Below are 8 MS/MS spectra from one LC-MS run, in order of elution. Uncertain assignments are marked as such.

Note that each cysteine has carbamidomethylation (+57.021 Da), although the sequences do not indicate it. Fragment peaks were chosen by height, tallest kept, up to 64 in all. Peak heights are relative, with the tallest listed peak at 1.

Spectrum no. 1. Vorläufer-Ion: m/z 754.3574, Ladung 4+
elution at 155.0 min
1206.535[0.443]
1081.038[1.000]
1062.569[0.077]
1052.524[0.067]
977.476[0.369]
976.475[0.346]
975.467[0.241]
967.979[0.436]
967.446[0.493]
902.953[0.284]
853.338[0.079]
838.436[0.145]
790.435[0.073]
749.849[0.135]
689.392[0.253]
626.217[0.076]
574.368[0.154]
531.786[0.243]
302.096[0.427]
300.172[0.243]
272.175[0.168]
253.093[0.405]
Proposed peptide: DHGNSDQVGGLEEALRGVDNCTDASLRK isolated at M+1 (0.90)
Measured neutral mass: 3013.400 Da (M+1 peak)
Matched peaks: 253.093 = b2 | 574.368 = y5 | 626.217 = b6 | 689.392 = y6 | 749.849 = parent-NH3++++ | 790.435 = y7 | 838.436 = y15++ | 853.338 = b8 | 902.953 = y16++ | 975.467 = b19++ | 1052.524 = y19++ | 1081.038 = y20++

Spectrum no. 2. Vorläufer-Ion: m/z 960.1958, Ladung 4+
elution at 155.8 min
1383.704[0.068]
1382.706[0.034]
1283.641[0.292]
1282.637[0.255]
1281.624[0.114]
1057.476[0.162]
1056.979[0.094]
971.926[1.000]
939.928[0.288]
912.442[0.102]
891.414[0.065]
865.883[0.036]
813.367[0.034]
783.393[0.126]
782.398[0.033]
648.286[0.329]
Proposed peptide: LCATQPHGLISGSGMDVGLPDGQM[+15.9949]GNSEVGHMNLGAGR isolated at M+1 (0.55) or something unlisted (0.45)
Measured neutral mass: 3836.754 Da (M+1 peak)
Matched peaks: 648.286 = y19+++ | 813.367 = b16++ | 865.883 = y17++ | 891.414 = b18++ | 912.442 = y9 | 939.928 = y19-CH4SO++ | 971.926 = y19++ | 1056.979 = y21++ | 1057.476 = y21++ iso1

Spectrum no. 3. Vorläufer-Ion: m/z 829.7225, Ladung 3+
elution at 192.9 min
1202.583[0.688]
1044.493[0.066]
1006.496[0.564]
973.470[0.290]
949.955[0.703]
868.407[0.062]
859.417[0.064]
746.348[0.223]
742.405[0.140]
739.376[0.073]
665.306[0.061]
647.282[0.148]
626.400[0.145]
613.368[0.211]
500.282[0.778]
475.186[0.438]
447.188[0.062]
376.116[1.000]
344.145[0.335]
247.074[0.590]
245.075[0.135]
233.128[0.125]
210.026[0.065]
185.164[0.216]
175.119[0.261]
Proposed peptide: MDEVIYEEFKGTGNMELPLDR isolated at M+1 (0.99)
Measured neutral mass: 2486.146 Da (M+1 peak)
Matched peaks: 175.119 = y1 | 245.075 = internal DE | 247.074 = b2 | 344.145 = internal DEV | 376.116 = b3 | 447.188 = a4 | 475.186 = b4 | 500.282 = y4 | 613.368 = y5 | 739.376 = y13++ | 742.405 = y6 | 859.417 = y15-H2O++ | 868.407 = y15++ | 949.955 = y16++ | 1006.496 = y17++ | 1202.583 = y11

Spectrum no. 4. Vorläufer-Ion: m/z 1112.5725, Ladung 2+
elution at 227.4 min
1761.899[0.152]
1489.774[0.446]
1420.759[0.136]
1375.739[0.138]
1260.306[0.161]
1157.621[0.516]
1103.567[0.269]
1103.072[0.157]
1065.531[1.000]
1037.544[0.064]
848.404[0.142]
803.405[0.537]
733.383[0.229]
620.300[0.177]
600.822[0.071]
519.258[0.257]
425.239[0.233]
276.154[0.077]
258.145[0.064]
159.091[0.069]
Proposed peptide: RFGVEVDYVPLVDLTGWEK isolated at M+2 (0.90)
Measured neutral mass: 2223.130 Da (M+2 peak)
Matched peaks: 159.091 = imm. W | 258.145 = y2-H2O | 276.154 = y2 | 425.239 = internal PLVD | 519.258 = y4 | 620.300 = y5 | 733.383 = y6 | 803.405 = b7 | 848.404 = y7 | 1037.544 = a9 | 1065.531 = b9 | 1103.072 = parent-NH3++ | 1103.567 = parent-NH3++ iso1 | 1157.621 = y10 | 1489.774 = b13

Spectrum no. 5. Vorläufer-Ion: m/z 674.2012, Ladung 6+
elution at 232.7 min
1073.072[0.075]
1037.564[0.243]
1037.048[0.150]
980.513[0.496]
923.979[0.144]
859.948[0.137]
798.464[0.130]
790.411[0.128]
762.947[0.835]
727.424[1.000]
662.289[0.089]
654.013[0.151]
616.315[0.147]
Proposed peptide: LQVIVDHALKGEHYDQLIAADNAAGNQVVRDAIAALVK isolated at M+1 (0.45) or IQVIVDHALKGEHYDQLIAADNAAGNQVVRDAIAALVK isolated at M+1 (0.10) or something unlisted (0.45)
The sequence fits with Ile and with Leu.
Measured neutral mass: 4039.164 Da (M+1 peak)
Matched peaks (best match): 616.315 = b16+++ | 654.013 = b17+++ | 727.424 = y14++ | 762.947 = y15++ | 798.464 = y16++ | 859.948 = b15++ | 923.979 = b16++ | 980.513 = b17++ | 1037.048 = b18++

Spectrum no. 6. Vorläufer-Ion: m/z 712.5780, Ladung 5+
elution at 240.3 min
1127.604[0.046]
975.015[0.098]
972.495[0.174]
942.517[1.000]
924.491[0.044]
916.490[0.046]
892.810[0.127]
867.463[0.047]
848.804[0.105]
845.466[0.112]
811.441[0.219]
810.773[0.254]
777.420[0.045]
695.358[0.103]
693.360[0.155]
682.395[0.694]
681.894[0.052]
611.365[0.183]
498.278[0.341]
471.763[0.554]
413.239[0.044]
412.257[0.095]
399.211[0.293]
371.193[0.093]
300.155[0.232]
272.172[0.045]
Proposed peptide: LGLEMTAQQIYSLLHKEYLQANAPYALVSHR isolated at M+1 (0.90)
Measured neutral mass: 3557.854 Da (M+1 peak)
Matched peaks: 300.155 = internal GLE | 399.211 = y3 | 413.239 = b4 | 471.763 = y8++ | 498.278 = y4 | 611.365 = y5 | 682.395 = y6 | 845.466 = y7 | 942.517 = y8 | 972.495 = b9 | 1127.604 = y10

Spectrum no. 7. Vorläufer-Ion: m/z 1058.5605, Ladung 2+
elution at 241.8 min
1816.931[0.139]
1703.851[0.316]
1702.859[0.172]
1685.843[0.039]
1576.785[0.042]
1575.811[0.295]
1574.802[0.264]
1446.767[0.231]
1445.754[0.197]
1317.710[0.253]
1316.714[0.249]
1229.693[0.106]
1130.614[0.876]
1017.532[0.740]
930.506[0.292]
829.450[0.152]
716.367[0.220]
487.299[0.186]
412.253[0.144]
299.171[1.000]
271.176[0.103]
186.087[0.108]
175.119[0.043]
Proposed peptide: NALLQEESVLSTINDALQR isolated at M+2 (0.98)
Measured neutral mass: 2115.106 Da (M+2 peak)
Matched peaks: 175.119 = y1 | 186.087 = b2 | 271.176 = a3 | 299.171 = b3 | 412.253 = b4 | 487.299 = y4 | 716.367 = y6 | 829.450 = y7 | 930.506 = y8 | 1017.532 = y9 | 1130.614 = y10 | 1229.693 = y11 | 1316.714 = y12 | 1317.710 = y12 iso1 | 1445.754 = y13 | 1446.767 = y13 iso1 | 1574.802 = y14 | 1575.811 = y14 iso1 | 1685.843 = y15-NH3 | 1702.859 = y15 | 1703.851 = y15 iso1

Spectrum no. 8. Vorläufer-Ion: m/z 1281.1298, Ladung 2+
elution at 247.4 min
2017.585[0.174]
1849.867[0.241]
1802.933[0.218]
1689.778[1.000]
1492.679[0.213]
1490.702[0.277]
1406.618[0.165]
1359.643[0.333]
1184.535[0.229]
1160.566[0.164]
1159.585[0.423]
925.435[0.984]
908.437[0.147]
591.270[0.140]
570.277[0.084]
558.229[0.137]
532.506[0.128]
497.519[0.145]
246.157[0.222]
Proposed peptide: LATSGEQALAQMAEGPVDLVMSDAR isolated at M+1 (0.60) or something unlisted (0.40)
Measured neutral mass: 2560.245 Da (M+1 peak)
Matched peaks: 246.157 = y2 | 1159.585 = y11 | 1359.643 = y13 | 1490.702 = y14 | 1689.778 = y16

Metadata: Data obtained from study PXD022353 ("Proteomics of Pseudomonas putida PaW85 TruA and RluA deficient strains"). The specimen is from Pseudomonas putida KT2440. Experimental condition: strain: PaW85 (KT2440 isogenic); material: whole cells; genotype: truA deletion; medium: M9 glucose + casamino acids; time: mid-log phase. Peptides were produced with trypsin as the protease. What were the spectra measured on? LTQ Orbitrap XL.